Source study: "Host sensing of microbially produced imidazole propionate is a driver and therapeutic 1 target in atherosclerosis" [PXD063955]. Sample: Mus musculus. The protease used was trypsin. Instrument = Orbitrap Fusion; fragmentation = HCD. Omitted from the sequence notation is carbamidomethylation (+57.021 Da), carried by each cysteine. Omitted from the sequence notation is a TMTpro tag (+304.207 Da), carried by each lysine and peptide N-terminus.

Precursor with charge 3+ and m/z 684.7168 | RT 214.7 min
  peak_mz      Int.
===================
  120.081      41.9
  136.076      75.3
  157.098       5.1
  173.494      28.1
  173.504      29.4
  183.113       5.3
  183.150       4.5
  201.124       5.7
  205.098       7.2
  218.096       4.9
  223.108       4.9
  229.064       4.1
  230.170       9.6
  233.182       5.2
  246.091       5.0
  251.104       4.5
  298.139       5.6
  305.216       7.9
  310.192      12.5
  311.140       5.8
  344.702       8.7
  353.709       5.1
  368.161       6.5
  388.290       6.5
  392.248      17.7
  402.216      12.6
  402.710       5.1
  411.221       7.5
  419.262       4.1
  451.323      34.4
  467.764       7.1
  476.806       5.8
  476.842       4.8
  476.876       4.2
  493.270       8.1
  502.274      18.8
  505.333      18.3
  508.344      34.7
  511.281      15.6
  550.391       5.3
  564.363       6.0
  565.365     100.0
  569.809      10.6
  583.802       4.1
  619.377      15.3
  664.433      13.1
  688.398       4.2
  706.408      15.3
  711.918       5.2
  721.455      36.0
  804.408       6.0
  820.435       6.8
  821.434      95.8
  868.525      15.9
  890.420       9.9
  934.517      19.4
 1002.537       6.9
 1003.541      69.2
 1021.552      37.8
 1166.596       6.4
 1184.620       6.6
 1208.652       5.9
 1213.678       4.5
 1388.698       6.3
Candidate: SLNSDISYFGVGGK [99%]
PTMs: only the fixed ones | Elemental formula: C80[13C]14H148N18[15N]4O28 | Calculated mass: 2051.1185 Da | Error: +4.9 ppm | Backbone bonds with an ion: 13 of 13 | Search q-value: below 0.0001 | Species: Mus musculus | Residues the ladder does not order: none
Peak identities:
- 565.365: y3
- 821.434: b5
- 136.076: imm. Y
- 1003.541: b7-H2O
- 120.081: imm. F
- 1021.552: b7
- 721.455: y5
- 508.344: y2
- 451.323: y1
- 934.517: b6
- 505.333: b2
- 392.248: b1
- 868.525: y6
- 619.377: b3
- 706.408: b4
- 664.433: y4
- 305.216: tag ion
- 205.098: int. FG
- 1184.620: b8
- 368.161: int. YFG
- 1166.596: b8-H2O
- 1388.698: b10
- 804.408: b5-NH3
- 311.140: int. YF
- 201.124: int. IS
- 183.113: int. IS-H2O
- 157.098: int. GV
- 223.108: int. SY-CO
- 251.104: int. SY
- 688.398: b4-H2O